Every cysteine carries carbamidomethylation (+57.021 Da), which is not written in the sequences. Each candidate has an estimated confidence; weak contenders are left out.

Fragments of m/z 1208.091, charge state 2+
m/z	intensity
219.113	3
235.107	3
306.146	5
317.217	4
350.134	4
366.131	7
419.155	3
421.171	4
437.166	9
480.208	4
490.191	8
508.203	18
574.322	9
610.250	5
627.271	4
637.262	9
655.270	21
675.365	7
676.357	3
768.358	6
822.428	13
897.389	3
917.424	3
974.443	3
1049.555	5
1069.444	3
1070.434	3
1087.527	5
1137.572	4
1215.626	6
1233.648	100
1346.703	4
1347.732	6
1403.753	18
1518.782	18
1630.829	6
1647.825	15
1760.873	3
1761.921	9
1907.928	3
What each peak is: 317.217 y3 +GIK, 574.322 y6 +GAE, 675.365 y7 +T, 822.428 y8 +F, 1049.555 y11 +GGI, 1233.648 y13 +PS, 1403.753 y15 +GI, 1518.782 y16 +N(+0.98), 1647.825 y17 +E, 366.131 b3 +SDY, 437.166 b4 +A, 508.203 b5 +A, 655.270 b6 +F, 768.358 b7 +I, 897.389 b8 +E, 1069.444 b10 +N(+0.98)G, 1215.626 y13-H2O, 419.155 b4-H2O, 490.191 b5-H2O, 637.262 b6-H2O, 480.208 a5, 219.113 int AF, 235.107 int YA, 306.146 int YAA, 350.134 int DYA, 421.171 int DYAA
Leading candidate: SDYAAFIEN(+0.98)GIPSGGIFTGAEGIK (99%)
Modified residues: deamidation on N9
Molecular formula: C109H163N25O37
Monoisotopic mass: 2414.1642 Da
Matched intensity: 83%
Bond coverage: 14 of 23
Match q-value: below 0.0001
Source protein: Peptide hydrolase (SMACR_01180, A0A8S8ZSW9)

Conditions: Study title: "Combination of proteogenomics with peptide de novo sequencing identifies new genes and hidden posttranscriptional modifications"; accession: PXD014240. The origin of the sample is Sordaria macrospora. Recorded for this sample: strain: R19027 (wild type); genotype: wild type; genome: PRJNA391581; material: mycelium; time: 7 days; medium: BMM liquid medium; method: trypsin digestion, pH 8. The protease used was trypsin.